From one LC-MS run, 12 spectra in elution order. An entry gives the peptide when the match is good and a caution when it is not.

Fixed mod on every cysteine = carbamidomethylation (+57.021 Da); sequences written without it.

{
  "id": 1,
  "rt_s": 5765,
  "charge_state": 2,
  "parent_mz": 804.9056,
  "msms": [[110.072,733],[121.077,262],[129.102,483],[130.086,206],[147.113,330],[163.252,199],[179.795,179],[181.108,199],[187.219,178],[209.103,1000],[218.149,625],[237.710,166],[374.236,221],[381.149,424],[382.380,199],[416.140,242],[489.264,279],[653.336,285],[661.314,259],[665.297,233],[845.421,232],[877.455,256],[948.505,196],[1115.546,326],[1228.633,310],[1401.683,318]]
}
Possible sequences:
1. HAGDLGNVIAGDDGVAK (confidence 0.99)
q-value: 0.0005
Protein's organism: Physcomitrium patens
Interpreted peaks:
147.113 y1
218.149 y2
374.236 y4
489.264 y5
661.314 y7
845.421 y9
1228.633 y13
209.103 b2
381.149 b4
665.297 b7
877.455 b9
948.505 b10
129.102 y1-18
130.086 y1-17
181.108 a2
110.072 imm. H

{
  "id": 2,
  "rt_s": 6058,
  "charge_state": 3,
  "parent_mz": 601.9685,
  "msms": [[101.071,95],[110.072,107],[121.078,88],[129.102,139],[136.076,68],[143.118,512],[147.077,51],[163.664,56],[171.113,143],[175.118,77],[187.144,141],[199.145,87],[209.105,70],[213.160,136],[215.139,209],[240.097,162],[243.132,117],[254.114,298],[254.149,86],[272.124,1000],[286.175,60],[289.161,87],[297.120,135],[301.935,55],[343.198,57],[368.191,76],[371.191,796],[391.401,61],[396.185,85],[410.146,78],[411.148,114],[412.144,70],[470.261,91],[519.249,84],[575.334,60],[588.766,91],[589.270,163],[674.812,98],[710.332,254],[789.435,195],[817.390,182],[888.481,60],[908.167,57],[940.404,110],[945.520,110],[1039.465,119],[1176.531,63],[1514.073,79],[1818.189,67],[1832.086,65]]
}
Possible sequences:
1. GITIATAHVEYETENR (confidence 0.99)
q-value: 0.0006
Interpreted peaks:
175.118 y1
289.161 y2
519.249 y4
940.404 y7
1039.465 y8
1176.531 y9
588.766 y9^2+
674.812 y11^2+
710.332 y12^2+
817.390 y14^2+
171.113 b2
254.149 b3-18
143.118 a2
286.175 TIA internal
110.072 imm. H
136.076 imm. Y

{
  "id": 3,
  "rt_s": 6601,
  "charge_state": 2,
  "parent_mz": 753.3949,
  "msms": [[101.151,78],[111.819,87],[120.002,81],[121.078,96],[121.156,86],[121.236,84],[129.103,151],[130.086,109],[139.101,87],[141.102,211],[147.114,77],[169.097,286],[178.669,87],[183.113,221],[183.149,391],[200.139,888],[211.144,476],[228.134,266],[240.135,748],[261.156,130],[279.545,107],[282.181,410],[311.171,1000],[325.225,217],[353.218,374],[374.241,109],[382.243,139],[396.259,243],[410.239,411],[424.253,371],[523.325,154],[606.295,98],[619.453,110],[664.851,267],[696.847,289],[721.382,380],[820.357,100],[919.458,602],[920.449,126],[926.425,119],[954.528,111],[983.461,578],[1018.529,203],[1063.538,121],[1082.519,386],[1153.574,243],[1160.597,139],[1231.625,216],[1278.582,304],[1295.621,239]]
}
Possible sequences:
1. LPAAAVGDM[Oxidation]VM[Oxidation]ATVK (confidence 0.90)
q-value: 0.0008
Interpreted peaks:
147.114 y1
926.425 y8
983.461 y9
1082.519 y10
1153.574 y11
1295.621 y13
696.847 y14^2+
211.144 b2
282.181 b3
353.218 b4
424.253 b5
523.325 b6
129.103 y1-18
130.086 y1-17
919.458 y9-64
1018.529 y10-64
1160.597 y12-64
1278.582 y13-17
664.851 y14-64^2+
183.149 a2
325.225 a4
396.259 a5
228.134 AVG internal
240.135 PAA internal
311.171 PAAA internal
410.239 PAAAV internal

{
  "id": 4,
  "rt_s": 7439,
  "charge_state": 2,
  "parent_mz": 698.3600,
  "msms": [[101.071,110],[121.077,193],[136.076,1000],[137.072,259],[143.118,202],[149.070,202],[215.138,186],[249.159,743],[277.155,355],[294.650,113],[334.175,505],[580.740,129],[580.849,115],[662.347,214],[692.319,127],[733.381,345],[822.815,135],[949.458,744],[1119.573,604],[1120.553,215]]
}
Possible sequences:
1. YIGLSEASADTIR (confidence 0.45)
2. YLGLSEASASEIR (confidence 0.45)
Another sequence also explains some of the peaks.
Interpreted peaks, assuming the first:
662.347 y6
733.381 y7
949.458 y9
1119.573 y11
277.155 b2
334.175 b3
249.159 a2
215.138 TI internal
136.076 imm. Y

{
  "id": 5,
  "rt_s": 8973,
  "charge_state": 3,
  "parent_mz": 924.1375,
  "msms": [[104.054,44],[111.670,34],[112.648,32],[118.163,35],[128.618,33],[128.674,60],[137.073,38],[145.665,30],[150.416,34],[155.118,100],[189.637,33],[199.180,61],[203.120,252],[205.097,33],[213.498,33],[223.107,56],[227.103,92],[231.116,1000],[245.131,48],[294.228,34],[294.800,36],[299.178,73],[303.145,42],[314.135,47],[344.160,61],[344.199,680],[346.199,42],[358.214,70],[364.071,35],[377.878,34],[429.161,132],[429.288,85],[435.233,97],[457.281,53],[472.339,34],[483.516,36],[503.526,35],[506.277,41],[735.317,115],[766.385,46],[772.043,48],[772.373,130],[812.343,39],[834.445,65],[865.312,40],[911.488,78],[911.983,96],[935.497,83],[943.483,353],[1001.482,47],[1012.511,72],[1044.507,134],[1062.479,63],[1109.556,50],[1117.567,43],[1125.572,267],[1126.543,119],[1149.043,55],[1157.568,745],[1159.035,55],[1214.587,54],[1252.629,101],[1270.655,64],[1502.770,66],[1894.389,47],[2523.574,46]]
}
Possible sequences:
1. VMLLPESDPNATHIM[Oxidation]VATGTGIAPYR (confidence 0.90)
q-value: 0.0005
Protein's organism: Physcomitrium patens
Interpreted peaks:
435.233 y3
506.277 y4
834.445 y8
935.497 y9
1252.629 y12
1502.770 y14
943.483 y18^2+
1044.507 y20^2+
1157.568 y22^2+
1270.655 y24^2+
231.116 b2
344.199 b3
457.281 b4
245.131 y4-17^2+
911.488 y18-64^2+
1012.511 y20-64^2+
1149.043 y22-17^2+
203.120 a2
429.288 a4
227.103 PE internal
314.135 PES internal
358.214 MLL internal
429.161 PESD internal
104.054 imm. M
911.983 y18-64^2+ iso1

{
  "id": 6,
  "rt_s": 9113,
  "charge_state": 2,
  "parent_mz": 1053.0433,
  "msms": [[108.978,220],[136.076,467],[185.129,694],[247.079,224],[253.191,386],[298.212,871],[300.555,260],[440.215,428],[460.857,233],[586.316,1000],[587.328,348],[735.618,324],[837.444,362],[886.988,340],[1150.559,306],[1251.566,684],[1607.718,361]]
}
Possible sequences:
1. LALVTGGEITSTFNDPENVK (confidence 0.90)
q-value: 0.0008
Interpreted peaks:
586.316 y5
1150.559 y10
1251.566 y11
185.129 b2
298.212 b3
440.215 PENV internal

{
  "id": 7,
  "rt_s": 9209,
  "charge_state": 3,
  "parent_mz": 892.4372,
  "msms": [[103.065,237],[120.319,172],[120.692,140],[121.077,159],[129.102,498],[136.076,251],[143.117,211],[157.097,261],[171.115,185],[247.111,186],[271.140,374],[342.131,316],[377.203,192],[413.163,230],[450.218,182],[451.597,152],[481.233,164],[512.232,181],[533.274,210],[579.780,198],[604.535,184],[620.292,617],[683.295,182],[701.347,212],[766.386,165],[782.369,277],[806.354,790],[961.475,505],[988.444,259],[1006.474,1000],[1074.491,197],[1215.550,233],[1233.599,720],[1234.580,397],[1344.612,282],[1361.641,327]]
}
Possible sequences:
1. GVNPDEAVAYGAAVQGGILSGEGGEETK (confidence 0.90)
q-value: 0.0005
Protein's organism: Physcomitrium patens
Interpreted peaks:
377.203 y3
620.292 y6
806.354 y8
1006.474 y10
1233.599 y13
1361.641 y14
766.386 y16^2+
157.097 b2
271.140 b3
683.295 b7
782.369 b8
1215.550 b13
988.444 y10-18
579.780 y12-18^2+
1344.612 y14-17
129.102 a2
143.117 AV-28 internal
171.115 AV internal
342.131 PDE internal
512.232 PDEAV internal
136.076 imm. Y

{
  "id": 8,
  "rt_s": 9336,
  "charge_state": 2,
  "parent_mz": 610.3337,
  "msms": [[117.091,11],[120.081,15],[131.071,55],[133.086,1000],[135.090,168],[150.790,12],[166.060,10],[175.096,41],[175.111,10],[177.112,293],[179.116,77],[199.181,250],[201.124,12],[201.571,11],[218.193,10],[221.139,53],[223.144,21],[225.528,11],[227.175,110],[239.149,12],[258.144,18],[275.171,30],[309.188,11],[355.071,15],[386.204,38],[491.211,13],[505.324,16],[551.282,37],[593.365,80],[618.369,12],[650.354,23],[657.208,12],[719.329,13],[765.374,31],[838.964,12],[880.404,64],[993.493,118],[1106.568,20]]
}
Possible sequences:
1. LLLDDVFEQK (confidence 0.99)
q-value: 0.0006
Protein's organism: Physcomitrium patens
Interpreted peaks:
275.171 y2
551.282 y4
650.354 y5
765.374 y6
880.404 y7
993.493 y8
1106.568 y9
227.175 b2
258.144 y2-17
386.204 y3-18
199.181 a2
491.211 DVFE internal
120.081 imm. F

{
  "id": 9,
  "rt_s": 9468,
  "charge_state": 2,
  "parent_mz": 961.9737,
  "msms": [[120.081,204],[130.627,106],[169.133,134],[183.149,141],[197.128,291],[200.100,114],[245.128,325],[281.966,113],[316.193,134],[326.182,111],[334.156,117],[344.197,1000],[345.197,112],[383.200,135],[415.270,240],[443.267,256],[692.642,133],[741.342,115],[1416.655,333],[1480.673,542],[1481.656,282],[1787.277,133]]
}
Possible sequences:
1. VPFVPISGFEGDNM[Oxidation]IER (confidence 0.60)
2. anything else (confidence 0.40)
Interpreted peaks:
1480.673 y13
197.128 b2
344.197 b3
443.267 b4
326.182 b3-18
169.133 a2
415.270 a4
245.128 PF internal
120.081 imm. F

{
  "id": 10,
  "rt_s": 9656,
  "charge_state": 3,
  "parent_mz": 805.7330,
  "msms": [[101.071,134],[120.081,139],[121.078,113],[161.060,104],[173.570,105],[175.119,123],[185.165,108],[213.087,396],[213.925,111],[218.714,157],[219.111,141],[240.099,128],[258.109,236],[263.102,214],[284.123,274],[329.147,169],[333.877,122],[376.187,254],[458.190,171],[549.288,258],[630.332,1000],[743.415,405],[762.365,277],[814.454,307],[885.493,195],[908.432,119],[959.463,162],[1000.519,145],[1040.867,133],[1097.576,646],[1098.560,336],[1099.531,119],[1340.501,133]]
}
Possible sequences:
1. LGYDLEAVAEQEPDAALGNGGLGR (confidence 0.90)
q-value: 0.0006
Protein's organism: Physcomitrium patens
Interpreted peaks:
175.119 y1
630.332 y7
743.415 y8
814.454 y9
885.493 y10
1000.519 y11
1097.576 y12
549.288 y12^2+
762.365 b7
213.087 PD internal
240.099 EQ-18 internal
258.109 EQ internal
284.123 PDA internal
329.147 AEQ internal
458.190 AEQE internal
101.071 imm. Q

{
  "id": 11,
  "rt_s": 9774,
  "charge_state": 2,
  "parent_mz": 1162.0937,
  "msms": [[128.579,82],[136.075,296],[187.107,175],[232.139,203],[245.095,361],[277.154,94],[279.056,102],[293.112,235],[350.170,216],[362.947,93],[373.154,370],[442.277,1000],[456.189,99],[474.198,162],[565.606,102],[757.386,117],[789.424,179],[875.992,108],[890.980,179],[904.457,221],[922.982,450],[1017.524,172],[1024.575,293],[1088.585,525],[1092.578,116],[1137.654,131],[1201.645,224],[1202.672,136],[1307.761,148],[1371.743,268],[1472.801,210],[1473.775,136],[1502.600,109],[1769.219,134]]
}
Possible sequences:
1. SVYEPM[Oxidation]QTGLIAIDSM[Oxidation]IPIGR (confidence 0.99)
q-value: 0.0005
Protein's organism: Physcomitrium patens
Interpreted peaks:
232.139 y2
442.277 y4
789.424 y7
904.457 y8
1017.524 y9
1088.585 y10
1201.645 y11
1371.743 y13
1472.801 y14
922.982 y17^2+
187.107 b2
350.170 b3
1024.575 y10-64
1137.654 y11-64
1307.761 y13-64
890.980 y17-64^2+
245.095 PM[Oxidation] internal
293.112 YE internal
373.154 PM[Oxidation]Q internal
474.198 PM[Oxidation]QT internal
136.075 imm. Y

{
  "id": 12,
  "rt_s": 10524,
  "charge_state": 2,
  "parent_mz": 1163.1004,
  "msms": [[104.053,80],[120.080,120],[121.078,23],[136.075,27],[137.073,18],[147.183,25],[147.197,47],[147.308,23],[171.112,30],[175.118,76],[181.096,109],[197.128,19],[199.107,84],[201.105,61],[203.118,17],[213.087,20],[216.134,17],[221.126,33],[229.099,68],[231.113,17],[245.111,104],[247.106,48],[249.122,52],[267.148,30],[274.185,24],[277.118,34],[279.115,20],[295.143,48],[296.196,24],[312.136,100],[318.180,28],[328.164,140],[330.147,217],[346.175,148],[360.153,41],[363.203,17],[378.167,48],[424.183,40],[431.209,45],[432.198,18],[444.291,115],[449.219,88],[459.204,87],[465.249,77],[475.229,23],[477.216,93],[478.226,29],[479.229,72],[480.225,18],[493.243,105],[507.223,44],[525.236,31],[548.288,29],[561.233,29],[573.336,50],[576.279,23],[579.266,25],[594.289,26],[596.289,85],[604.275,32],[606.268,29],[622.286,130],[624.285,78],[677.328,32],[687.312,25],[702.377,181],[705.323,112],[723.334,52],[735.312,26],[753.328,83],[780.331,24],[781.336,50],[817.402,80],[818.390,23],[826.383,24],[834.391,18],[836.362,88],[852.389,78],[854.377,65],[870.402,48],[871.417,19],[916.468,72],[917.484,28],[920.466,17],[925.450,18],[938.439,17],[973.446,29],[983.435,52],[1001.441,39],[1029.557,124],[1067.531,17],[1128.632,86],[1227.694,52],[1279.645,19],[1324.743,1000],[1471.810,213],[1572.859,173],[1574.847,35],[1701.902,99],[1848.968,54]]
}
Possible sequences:
1. MPTFFETFPVVLVDEEGIVR (confidence 0.99)
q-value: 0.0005
Protein's organism: Physcomitrium patens
Interpreted peaks:
175.118 y1
274.185 y2
444.291 y4
573.336 y5
702.377 y6
817.402 y7
916.468 y8
1029.557 y9
1128.632 y10
1227.694 y11
1324.743 y12
1471.810 y13
1572.859 y14
1701.902 y15
1848.968 y16
229.099 b2
330.147 b3
477.216 b4
624.285 b5
753.328 b6
854.377 b7
1001.441 b8
312.136 b3-18
459.204 b4-18
606.268 b5-18
735.312 b6-18
836.362 b7-18
983.435 b8-18
201.105 a2
449.219 a4
596.289 a5
826.383 a7
973.446 a8
171.112 GI internal
181.096 PT-18 internal
197.128 PV internal
199.107 PT internal
221.126 TF-28 internal
231.113 TF-18 internal
249.122 TF internal
267.148 FF-28 internal
277.118 FE internal
295.143 FF internal
296.196 PVV internal
328.164 PTF-18 internal
346.175 PTF internal
360.153 FET-18 internal
378.167 FET internal
424.183 FFE internal
493.243 PTFF internal
525.236 TFFE internal
622.286 PTFFE internal
723.334 PTFFET internal
104.053 imm. M
120.080 imm. F

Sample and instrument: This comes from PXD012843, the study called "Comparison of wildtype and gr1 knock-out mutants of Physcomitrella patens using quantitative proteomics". The sample analysed here came from Physcomitrium patens. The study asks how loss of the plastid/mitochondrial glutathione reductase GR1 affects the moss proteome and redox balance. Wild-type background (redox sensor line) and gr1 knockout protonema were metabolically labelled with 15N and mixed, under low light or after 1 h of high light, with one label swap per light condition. 15N metabolic labelling of protonema, mill homogenisation, SDS extraction, FASP tryptic digestion; nanoLC C18 50 cm gradient on Q Exactive Plus, positive mode, top-12 HCD data-dependent acquisition. Conditions of this sample: material: protonema; treatment: low light; mixed genotypes: wild type background (plastid roGFP2 sensor line) and gr1 knockout. The digestion used trypsin. Precursor fragmentation: HCD.